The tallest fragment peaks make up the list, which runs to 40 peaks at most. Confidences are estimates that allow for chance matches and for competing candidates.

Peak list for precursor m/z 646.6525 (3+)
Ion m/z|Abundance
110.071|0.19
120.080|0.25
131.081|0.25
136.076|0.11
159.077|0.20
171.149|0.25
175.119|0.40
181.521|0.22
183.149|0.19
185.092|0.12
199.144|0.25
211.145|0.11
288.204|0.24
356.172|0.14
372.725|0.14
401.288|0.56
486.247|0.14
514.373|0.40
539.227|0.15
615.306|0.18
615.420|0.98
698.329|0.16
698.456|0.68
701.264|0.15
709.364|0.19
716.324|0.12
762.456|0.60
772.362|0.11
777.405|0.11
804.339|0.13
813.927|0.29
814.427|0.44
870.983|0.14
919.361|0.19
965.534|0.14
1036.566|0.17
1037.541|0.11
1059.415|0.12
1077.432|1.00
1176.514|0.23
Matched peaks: y1 175.12, y2 288.20, y3 401.29, y4 514.37, y5 615.42, y6 762.46, b2 159.08, b10 1077.43, b10^2+ 539.23, b11 1176.51, y6-CH4SO 698.46, y6-H2O^2+ 372.73, b7-H2O 698.33, b10-H2O 1059.42, a2 131.08, int. AFH 356.17, imm(H) 110.07, imm(F) 120.08
Top hit: SAAFHTTMDDVM[Oxidation]TLLLR
Conf.: near certain
Modifications: oxidation on M12; Formula: C83H136N22O27S2; Calculated monoisotopic mass: 1936.9387 Da; Mass error: -1.5 ppm; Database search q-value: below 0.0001; Neutral mass: 1936.936 Da

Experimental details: The material is from Toxoplasma gondii ME49. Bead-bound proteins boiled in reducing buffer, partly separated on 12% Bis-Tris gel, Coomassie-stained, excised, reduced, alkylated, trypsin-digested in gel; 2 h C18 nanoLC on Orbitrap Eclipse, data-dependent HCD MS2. Conditions of this sample: strain: ME49; extract: in-gel tryptic digest. The proteins underwent trypsin digestion. The mass spectrometer was Orbitrap Eclipse.